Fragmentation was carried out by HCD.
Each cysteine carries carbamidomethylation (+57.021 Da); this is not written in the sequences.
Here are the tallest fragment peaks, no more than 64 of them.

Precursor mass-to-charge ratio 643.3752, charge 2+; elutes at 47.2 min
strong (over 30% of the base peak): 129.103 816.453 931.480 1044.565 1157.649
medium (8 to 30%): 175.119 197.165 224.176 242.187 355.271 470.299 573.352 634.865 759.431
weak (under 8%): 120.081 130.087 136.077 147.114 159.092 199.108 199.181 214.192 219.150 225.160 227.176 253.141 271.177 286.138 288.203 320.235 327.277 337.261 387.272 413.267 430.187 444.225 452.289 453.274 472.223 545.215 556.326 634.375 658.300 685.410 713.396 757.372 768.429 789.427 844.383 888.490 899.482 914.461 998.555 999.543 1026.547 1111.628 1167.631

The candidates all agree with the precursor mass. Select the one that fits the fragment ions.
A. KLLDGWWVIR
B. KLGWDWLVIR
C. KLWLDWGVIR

The answer is A. For the b and y ions, the match counts are 16 for A, 10 for B and 10 for C.

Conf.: 99%
Assigned peaks:
mz,ion
159.092,Imm-W
175.119,y1
199.181,int(LL-CO)
214.192,a2
224.176,b2-H2O
225.160,b2-NH3
227.176,int(LL)
242.187,b2
271.177,y2-NH3
286.138,int(LDG)
288.203,y2
327.277,a3
337.261,b3-H2O
355.271,b3
387.272,y3
430.187,int(GWW)
452.289,b4-H2O
453.274,b4-NH3
470.299,b4
472.223,int(LDGW)
545.215,int(DGWW)
573.352,y4
634.375,precursor-H2O 2+
634.865,precursor-NH3 2+
713.396,b6
759.431,y5
816.453,y6
899.482,b7
914.461,y7-NH3
931.480,y7
998.555,b8
1026.547,y8-H2O
1044.565,y8
1111.628,b9
1157.649,y9